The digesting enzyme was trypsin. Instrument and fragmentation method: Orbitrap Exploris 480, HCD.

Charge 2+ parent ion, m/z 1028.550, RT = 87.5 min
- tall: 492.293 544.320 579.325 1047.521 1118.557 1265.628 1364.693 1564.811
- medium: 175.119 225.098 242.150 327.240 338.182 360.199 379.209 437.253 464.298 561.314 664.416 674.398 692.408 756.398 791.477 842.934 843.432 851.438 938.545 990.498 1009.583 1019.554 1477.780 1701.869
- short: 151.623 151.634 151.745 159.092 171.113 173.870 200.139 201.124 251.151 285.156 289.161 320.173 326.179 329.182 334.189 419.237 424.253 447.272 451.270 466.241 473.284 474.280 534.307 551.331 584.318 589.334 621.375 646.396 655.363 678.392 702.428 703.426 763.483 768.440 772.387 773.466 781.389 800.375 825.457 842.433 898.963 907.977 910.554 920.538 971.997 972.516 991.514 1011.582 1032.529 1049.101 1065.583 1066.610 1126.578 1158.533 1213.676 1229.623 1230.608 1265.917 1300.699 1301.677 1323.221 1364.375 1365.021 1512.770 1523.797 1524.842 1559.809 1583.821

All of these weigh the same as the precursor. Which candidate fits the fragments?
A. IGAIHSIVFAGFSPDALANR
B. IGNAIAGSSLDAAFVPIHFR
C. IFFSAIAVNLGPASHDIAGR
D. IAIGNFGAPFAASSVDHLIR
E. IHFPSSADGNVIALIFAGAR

(A)

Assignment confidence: confident
Peak assignments: 171.113 = b2; 175.119 = y1; 201.124 = int. SI; 225.098 = int. HS; 242.150 = b3; 251.151 = int. IH; 289.161 = y2; 320.173 = int. IHS-H2O; 338.182 = int. IHS; 360.199 = y3; 379.209 = int. GAIH; 437.253 = int. HSIV; 451.270 = int. IHSI; 464.298 = a5; 473.284 = y4; 474.280 = b5-H2O; 492.293 = b5; 544.320 = y5; 551.331 = a6; 561.314 = b6-H2O; 579.325 = b6; 664.416 = a7; 674.398 = b7-H2O; 692.408 = b7; 756.398 = y7; 763.483 = a8; 773.466 = b8-H2O; 791.477 = b8; 842.433 = y16-H2O²⁺; 842.934 = y16-H2O²⁺+i; 843.432 = y8; 851.438 = y16²⁺; 907.977 = y17²⁺; 910.554 = a9; 920.538 = b9-H2O; 938.545 = b9; 990.498 = y9; 1009.583 = b10; 1019.554 = precursor-H2O²⁺; 1047.521 = y10; 1066.610 = b11; 1118.557 = y11; 1213.676 = b12; 1265.628 = y12; 1300.699 = b13; 1364.693 = y13; 1477.780 = y14; 1512.770 = b15; 1564.811 = y15; 1583.821 = b16; 1701.869 = y16